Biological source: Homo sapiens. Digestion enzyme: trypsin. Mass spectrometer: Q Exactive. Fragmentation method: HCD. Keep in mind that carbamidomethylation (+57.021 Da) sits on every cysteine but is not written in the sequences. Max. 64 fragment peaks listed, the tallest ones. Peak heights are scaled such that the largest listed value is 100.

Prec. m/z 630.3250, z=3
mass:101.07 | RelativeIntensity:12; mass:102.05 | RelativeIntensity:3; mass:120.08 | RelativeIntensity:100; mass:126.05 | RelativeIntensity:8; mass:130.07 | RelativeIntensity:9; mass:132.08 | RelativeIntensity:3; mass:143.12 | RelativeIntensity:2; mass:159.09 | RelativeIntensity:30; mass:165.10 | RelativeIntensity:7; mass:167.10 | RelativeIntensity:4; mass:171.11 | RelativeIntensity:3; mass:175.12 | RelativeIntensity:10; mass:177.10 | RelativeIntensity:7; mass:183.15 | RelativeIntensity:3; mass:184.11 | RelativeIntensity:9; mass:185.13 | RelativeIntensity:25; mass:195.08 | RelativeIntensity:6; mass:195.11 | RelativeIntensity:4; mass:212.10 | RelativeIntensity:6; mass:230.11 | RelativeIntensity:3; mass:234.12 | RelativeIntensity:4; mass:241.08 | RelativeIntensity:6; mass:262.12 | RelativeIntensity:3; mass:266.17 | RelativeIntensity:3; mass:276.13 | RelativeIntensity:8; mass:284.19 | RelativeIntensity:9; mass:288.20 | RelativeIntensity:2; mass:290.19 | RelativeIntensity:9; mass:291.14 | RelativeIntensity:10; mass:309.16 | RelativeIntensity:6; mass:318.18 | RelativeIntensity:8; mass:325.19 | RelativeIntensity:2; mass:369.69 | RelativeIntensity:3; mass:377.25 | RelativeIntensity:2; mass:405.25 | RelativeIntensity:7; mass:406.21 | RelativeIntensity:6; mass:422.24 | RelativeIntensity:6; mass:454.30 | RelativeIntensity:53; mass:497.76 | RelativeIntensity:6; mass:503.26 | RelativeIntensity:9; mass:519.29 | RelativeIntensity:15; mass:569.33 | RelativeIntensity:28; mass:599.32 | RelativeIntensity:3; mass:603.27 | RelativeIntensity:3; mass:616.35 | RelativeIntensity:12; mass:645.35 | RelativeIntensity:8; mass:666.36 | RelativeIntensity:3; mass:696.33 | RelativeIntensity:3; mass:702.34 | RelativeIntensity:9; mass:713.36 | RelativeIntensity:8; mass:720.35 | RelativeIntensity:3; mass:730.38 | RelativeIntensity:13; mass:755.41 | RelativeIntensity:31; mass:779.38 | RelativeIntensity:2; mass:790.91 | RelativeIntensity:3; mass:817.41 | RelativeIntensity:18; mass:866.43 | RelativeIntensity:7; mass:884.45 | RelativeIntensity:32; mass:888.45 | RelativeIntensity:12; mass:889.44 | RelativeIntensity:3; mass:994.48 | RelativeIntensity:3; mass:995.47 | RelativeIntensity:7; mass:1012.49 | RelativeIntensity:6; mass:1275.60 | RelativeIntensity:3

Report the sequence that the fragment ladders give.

The precursor at m/z 630.3250 with charge 3+ has a neutral mass of 1887.953 Da.

y series, C-terminal end first, starting from the mass of water plus a proton (19.018):
y1 185.13: +166.11 = R(+10.01)
y2 284.19: +99.06 = V
y4 454.30: +170.11 = a gap that could be A + V, or G + L/I
y5 569.33: +115.03 = D
y6 755.41: +186.08 = W
y7 884.45: +129.04 = E
y8 1012.49: +128.04 = Q
From the final y ion to the full peptide (MH+): 876.47 = an unresolved gap

b ladder, read from the N-terminal end, beginning with a proton (1.007):
b2 212.10: +211.09 = a gap that could be N + P
b3 309.16: +97.06 = P
b4 406.21: +97.05 = P
b5 503.26: +97.05 = P
b6 616.35: +113.09 = L/I
b7 730.38: +114.03 = N

Given the precursor mass, the b ion at 730.38 and the y ion at 1012.49 break bonds that are 147.10 apart: F

What the steps support is [gap 211.09]PPPLNFQEWD[gap 170.11]VR(+10); they leave the rest open. L stands for leucine or isoleucine, which have the same mass.

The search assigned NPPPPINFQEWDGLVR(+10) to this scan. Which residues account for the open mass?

211.09 = NP (calculated 211.096)
170.11 = GL (calculated 170.106)
Total: 1887.951 Da calculated, 1887.953 Da from the precursor.

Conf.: confident, 99%
Peak labels: 101.07 Imm-Q | 102.05 Imm-E | 120.08 Imm-F | 143.12 int(GL-CO) | 159.09 Imm-W | 171.11 int(GL) | 184.11 a2 | 185.13 y1 | 195.08 b2-NH3 | 195.11 int(PP) | 212.10 b2 | 234.12 int(NF-CO) | 262.12 int(NF) | 276.13 int(FQ) | 284.19 y2 | 291.14 b3-H2O | 309.16 b3 | 325.19 int(PIN) | 369.69 y6-NH3++ | 405.25 int(PPPI) | 406.21 b4 | 422.24 int(PPIN) | 454.30 y4 | 497.76 y8-H2O++ | 503.26 b5 | 519.29 int(PPPIN) | 569.33 y5 | 599.32 b6-NH3 | 616.35 b6 | 666.36 int(PPPINF) | 713.36 b7-NH3 | 730.38 b7 | 755.41 y6 | 790.91 y13++ | 884.45 y7 | 995.47 y8-NH3 | 1012.49 y8